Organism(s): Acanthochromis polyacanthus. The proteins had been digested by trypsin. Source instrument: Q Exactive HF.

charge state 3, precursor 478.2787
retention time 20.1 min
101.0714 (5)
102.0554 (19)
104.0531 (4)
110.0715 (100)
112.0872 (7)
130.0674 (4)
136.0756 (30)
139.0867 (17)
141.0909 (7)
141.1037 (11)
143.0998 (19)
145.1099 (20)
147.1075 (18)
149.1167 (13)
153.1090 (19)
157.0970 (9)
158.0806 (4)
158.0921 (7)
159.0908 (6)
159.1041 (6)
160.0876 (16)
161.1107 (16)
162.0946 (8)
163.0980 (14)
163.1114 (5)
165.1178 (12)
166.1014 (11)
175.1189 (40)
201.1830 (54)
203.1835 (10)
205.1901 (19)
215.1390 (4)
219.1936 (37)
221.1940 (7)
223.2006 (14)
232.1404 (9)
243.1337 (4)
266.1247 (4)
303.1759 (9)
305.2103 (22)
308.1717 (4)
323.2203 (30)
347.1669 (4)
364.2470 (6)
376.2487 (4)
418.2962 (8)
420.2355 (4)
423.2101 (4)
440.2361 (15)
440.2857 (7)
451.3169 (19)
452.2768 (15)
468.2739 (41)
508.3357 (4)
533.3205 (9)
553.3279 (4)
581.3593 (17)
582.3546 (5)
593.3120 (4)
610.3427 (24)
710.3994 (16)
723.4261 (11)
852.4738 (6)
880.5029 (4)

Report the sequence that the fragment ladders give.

Taking the precursor at m/z 478.2787 with its charge of 3+, we get a neutral mass of 1431.814 Da.

Series: y; read from: C-terminus; start: water plus a proton (19.018):
y1 175.1189: +156.1011 = R
y2 303.1759: +128.0570 = Q
y3 440.2361: +137.0602 = H
y4 553.3279: +113.0918 = L/I
y5 610.3427: +57.0148 = G
y6 723.4261: +113.0834 = L/I
y7 852.4738: +129.0477 = E
Final y -> MH+: 580.35 = a gap consistent with L/I + Y, after taking off the terminal +304.21

b series (read from the N-terminus; start 1.007, a proton):
b1 468.2739: +467.2666 = Y with the terminal +304.21
b2 581.3593: +113.0854 = L/I
b3 710.3994: +129.0401 = E
b5 880.5029: +170.1035 = a gap consistent with A + V, or G + L/I

The peptide comes out as [iTRAQ8plex]-YLELGIHQR, calculated mass 1431.814 Da. The mass differences alone cannot distinguish L from I.

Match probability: 99%
Ion assignments:
ion	m/z
imm. Q	101.0714
imm. E	102.0554
imm. H	110.0715
imm. R-NH3	112.0872
imm. Y	136.0756
y(1)-NH3	158.0921
y(1)	175.1189
y(2)	303.1759
intact tag	305.2103
internal GIH	308.1717
y(3)-NH3	423.2101
y(3)	440.2361
a(1)	440.2857
b(1)	468.2739
y(4)	553.3279
b(2)	581.3593
y(5)-NH3	593.3120
y(5)	610.3427
b(3)	710.3994
y(6)	723.4261
y(7)	852.4738
b(5)	880.5029